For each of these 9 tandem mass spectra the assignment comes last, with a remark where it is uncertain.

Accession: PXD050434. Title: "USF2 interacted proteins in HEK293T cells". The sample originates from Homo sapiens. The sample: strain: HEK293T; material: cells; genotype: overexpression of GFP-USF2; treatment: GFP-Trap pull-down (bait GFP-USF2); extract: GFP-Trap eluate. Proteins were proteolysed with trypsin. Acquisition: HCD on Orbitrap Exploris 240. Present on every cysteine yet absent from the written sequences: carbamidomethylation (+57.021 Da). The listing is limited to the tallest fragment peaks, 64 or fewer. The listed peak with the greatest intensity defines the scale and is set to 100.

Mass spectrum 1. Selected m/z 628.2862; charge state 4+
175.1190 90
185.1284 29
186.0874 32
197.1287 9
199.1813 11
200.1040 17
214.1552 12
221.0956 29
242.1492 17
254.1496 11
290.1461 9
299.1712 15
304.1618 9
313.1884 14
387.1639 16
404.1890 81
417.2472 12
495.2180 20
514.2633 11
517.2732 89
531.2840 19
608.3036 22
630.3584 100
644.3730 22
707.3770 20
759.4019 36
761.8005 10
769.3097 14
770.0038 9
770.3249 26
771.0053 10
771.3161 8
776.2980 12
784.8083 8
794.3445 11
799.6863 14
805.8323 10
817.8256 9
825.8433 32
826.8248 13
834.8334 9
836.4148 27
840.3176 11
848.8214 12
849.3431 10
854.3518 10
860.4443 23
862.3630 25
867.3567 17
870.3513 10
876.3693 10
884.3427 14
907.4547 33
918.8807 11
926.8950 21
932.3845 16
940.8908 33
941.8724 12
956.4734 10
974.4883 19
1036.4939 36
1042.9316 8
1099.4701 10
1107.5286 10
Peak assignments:
630.3584	y_5
175.1190	y_1
517.2732	y_4
404.1890	y_3
759.4019	y_6
185.1284	b_2
860.4443	y_7
974.4883	y_8
387.1639	y_3-NH3
313.1884	b_3
1099.4701	y_18++
956.4734	y_8-H2O
290.1461	y_2
1042.9316	y_17++
Match: IAQLEEELEEEQGNTELINDR + a calcium ion in place of two protons (+37.947 Da) (site open)
Confidence: 90%
Observed mass: 2509.116 Da

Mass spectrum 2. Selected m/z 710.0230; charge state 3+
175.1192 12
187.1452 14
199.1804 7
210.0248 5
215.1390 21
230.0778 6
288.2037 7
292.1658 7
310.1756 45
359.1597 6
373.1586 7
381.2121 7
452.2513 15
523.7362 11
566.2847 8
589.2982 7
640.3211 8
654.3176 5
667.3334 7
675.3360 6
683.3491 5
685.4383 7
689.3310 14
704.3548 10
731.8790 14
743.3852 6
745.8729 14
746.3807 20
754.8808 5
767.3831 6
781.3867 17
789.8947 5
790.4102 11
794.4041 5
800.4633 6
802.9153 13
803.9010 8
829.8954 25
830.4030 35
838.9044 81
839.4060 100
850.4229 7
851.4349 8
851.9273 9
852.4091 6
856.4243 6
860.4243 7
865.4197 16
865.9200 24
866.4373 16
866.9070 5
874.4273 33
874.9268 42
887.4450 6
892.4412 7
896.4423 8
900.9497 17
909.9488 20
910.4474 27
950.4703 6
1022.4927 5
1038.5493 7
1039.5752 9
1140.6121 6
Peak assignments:
839.4060	b_14++ M+1
838.9044	b_14++
310.1756	y_2
874.9268	b_15++ M+1
830.4030	b_14-H2O++ M+1
874.4273	b_15++
910.4474	b_16++ M+1
829.8954	b_14-H2O++
865.9200	b_15-NH3++
215.1390	a_2
746.3807	b_12++ M+1
909.9488	b_16++
781.3867	b_13++
865.4197	b_15-H2O++
452.2513	y_4
745.8729	b_12++
689.3310	b_11++
523.7362	b_8++
292.1658	y_2-H2O
381.2121	y_3
Match: ELYERPPHLFAIADAAYK and an aluminium ion in place of three protons (+23.958 Da), position not fixed by the fragments
Confidence: 40%
Observed mass: 2127.047 Da

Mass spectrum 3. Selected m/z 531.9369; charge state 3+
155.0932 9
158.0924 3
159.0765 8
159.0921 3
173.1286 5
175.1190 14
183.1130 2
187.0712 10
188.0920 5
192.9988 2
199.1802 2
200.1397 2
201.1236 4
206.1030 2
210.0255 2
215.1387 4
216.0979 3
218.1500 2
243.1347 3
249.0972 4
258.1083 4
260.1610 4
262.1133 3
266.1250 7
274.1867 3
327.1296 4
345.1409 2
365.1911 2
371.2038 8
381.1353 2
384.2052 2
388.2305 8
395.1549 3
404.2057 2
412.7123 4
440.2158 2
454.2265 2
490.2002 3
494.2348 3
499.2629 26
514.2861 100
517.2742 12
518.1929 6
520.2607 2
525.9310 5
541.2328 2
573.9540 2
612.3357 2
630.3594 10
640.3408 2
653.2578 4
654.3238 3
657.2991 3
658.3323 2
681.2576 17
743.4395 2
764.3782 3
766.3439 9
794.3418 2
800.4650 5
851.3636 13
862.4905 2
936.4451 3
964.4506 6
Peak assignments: no ion series assigned
Match: unidentified
Observed mass: 1592.789 Da

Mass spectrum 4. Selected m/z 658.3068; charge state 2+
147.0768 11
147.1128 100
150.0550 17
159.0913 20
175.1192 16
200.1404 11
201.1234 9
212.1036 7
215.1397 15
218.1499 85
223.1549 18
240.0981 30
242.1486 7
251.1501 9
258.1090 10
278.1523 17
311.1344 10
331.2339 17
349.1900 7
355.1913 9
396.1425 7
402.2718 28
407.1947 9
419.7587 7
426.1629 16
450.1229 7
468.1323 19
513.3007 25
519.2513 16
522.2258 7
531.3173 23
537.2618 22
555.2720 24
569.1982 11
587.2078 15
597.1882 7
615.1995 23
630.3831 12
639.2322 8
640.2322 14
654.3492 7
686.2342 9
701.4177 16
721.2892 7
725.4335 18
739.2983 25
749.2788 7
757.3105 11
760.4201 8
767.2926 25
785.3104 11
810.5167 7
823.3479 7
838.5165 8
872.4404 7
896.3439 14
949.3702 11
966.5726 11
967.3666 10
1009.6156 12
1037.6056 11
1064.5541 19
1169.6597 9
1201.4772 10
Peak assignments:
147.1128	y_1
218.1499	y_2
240.0981	b_2-H2O
402.2718	y_4
767.2926	b_7-H2O
513.3007	y_5-H2O
531.3173	y_5
615.1995	b_5
468.1323	b_4
331.2339	y_3
701.4177	y_7
587.2078	a_5
896.3439	b_8-H2O
630.3831	y_6
785.3104	b_7
757.3105	a_7
200.1404	y_2-H2O
258.1090	b_2
311.1344	b_3-H2O
967.3666	b_9-H2O
201.1234	y_2-NH3
686.2342	b_6
450.1229	b_4-H2O
597.1882	b_5-H2O
Match: EQADFAVEALAK + an aluminium ion in place of three protons (+23.958 Da) (site open)
Confidence: 90%
Observed mass: 1314.599 Da

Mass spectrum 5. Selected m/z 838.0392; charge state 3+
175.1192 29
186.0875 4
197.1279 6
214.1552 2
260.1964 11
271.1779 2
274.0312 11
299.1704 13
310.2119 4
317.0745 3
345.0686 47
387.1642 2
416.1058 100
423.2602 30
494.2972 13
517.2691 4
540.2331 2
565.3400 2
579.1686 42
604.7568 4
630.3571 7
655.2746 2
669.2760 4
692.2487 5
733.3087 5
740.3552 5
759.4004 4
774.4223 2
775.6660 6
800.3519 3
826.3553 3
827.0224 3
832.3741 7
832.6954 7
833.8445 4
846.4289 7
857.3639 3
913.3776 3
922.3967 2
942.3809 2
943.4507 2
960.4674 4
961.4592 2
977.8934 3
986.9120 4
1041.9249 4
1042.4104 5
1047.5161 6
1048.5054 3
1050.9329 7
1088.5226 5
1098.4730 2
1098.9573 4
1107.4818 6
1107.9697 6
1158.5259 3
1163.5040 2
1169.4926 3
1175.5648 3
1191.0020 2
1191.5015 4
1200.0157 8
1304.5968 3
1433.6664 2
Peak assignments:
175.1192	y_1
299.1704	b_3
1200.0157	y_20++
832.3741	prec-NH3+++
630.3571	y_5
846.4289	y_7
1050.9329	y_17++
1047.5161	y_9
1107.4818	y_18++
1042.4104	y_17-NH3++
960.4674	y_8
1191.5015	y_20-NH3++
517.2691	y_4
1098.9573	y_18-NH3++
759.4004	y_6
1041.9249	y_17-H2O++
977.8934	y_16-NH3++
1304.5968	y_11
1158.5259	y_10-NH3
913.3776	y_15-NH3++
1175.5648	y_10
1433.6664	y_12
271.1779	a_3
943.4507	y_8-NH3
1098.4730	y_18-H2O++
1191.0020	y_20-H2O++
387.1642	y_3-NH3
Match: LGQLEEELEEEQSNSELLNDR, carrying a calcium ion in place of two protons (+37.947 Da) at an undetermined site
Confidence: 90%
Observed mass: 2511.096 Da

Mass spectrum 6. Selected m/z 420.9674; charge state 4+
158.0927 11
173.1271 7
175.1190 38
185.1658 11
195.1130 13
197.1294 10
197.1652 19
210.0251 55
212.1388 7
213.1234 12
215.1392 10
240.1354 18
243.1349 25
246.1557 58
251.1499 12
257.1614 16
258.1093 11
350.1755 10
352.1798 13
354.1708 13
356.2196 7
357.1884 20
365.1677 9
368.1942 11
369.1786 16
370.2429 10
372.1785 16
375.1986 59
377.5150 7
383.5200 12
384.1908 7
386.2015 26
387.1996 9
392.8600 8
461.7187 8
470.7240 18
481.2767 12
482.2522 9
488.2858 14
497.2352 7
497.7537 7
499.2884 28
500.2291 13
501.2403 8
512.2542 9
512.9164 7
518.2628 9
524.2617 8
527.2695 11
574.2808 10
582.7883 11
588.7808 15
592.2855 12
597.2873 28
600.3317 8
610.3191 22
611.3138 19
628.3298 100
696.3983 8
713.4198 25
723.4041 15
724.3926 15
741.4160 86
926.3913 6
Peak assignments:
628.3298	b_5
741.4160	b_6
375.1986	y_3
246.1557	y_2
175.1190	y_1
597.2873	b_10++
499.2884	b_4
386.2015	b_3
243.1349	int(EL)
713.4198	a_6
610.3191	b_5-H2O
357.1884	y_3-H2O
470.7240	y_8++
240.1354	b_2-NH3
257.1614	b_2
372.1785	int(ELE)
369.1786	b_3-NH3
588.7808	b_10-NH3++
724.3926	b_6-NH3
723.4041	b_6-H2O
488.2858	y_4
481.2767	b_4-H2O
158.0927	y_1-NH3
582.7883	y_10-H2O++
258.1093	int(QE)
527.2695	y_9++
368.1942	b_3-H2O
215.1392	int(EL-CO)
518.2628	y_9-H2O++
600.3317	a_5
461.7187	y_8-H2O++
356.2196	int(LEL)
Match: KQELELVVSELEAR with a calcium ion in place of two protons (+37.947 Da); the site is not settled
Confidence: 90%
Observed mass: 1679.840 Da

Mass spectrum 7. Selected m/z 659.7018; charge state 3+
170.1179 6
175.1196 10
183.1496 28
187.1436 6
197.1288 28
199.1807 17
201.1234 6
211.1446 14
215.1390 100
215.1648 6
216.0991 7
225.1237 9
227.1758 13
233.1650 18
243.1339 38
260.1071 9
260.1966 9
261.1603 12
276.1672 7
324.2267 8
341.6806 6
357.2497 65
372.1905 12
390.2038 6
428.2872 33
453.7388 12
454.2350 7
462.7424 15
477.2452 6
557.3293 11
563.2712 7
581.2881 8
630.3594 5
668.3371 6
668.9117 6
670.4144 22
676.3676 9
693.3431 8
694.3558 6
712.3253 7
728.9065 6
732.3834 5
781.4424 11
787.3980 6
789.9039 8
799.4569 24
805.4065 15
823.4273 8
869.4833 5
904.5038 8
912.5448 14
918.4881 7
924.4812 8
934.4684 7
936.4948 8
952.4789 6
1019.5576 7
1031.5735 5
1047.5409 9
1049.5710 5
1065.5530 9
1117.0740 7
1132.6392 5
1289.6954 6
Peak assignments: no ion series assigned
Match: no peptide assigned
Observed mass: 1976.084 Da

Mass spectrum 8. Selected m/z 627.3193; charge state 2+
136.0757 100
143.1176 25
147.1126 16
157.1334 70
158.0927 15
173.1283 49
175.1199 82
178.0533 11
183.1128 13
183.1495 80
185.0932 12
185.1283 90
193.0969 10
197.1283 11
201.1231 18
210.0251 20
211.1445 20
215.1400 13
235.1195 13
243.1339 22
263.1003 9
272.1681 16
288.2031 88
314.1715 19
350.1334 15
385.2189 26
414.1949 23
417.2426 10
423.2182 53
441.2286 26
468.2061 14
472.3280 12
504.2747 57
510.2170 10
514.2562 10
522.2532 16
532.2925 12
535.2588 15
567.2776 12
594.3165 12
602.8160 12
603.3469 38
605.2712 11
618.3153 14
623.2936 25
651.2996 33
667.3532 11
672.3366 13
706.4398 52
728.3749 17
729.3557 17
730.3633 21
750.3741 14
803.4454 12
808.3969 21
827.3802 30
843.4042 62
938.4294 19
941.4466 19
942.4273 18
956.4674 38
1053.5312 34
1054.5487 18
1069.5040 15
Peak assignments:
185.1283	b_2
288.2031	y_2
175.1199	y_1
157.1334	a_2
504.2747	y_4
603.3469	y_5
651.2996	b_6
827.3802	y_7
623.2936	a_6
414.1949	y_7++
938.4294	y_8-H2O
314.1715	int(ALE)
535.2588	y_9++
1069.5040	y_9
158.0927	y_1-NH3
750.3741	b_7
618.3153	prec-H2O++
417.2426	y_3
Match: LALEAEVSELR + an aluminium ion in place of three protons (+23.958 Da) (site open)
Confidence: 90%
Observed mass: 1252.624 Da

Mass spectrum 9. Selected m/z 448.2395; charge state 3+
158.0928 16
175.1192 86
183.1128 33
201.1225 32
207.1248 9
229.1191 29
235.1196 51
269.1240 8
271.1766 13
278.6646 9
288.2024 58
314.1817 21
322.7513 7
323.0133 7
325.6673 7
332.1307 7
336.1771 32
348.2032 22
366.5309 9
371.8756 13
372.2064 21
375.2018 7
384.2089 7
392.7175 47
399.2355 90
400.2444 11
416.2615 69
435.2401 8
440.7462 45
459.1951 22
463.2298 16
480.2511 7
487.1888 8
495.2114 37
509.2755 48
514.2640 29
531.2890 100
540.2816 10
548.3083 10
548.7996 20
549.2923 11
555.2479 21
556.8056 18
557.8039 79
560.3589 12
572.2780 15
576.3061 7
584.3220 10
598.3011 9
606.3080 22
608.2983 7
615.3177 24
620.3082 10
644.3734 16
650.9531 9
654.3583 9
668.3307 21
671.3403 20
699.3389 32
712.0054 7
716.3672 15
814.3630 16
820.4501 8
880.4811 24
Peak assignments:
399.2355	y_3-NH3
175.1192	y_1
557.8039	y_9++
416.2615	y_3
288.2024	y_2
235.1196	int(PH)
509.2755	y_8++
440.7462	y_7++
201.1225	a_2
699.3389	int(PHLVLD(+23.96))
229.1191	b_2
880.4811	y_7
615.3177	y_10++
606.3080	y_10-H2O++
348.2032	int(PHL)
372.2064	y_9+++
668.3307	y_5
555.2479	y_4
548.7996	y_9-H2O++
463.2298	b_4
158.0928	y_1-NH3
271.1766	y_2-NH3
560.3589	int(PHLVL)
549.2923	y_9-NH3++
207.1248	int(PH-CO)
269.1240	y_4-H2O++
325.6673	y_5-H2O++
375.2018	y_6-H2O++
384.2089	y_6++
Match: LDPHLVLDQLR, carrying an aluminium ion in place of three protons (+23.958 Da) at an undetermined site
Confidence: 90%
Observed mass: 1341.697 Da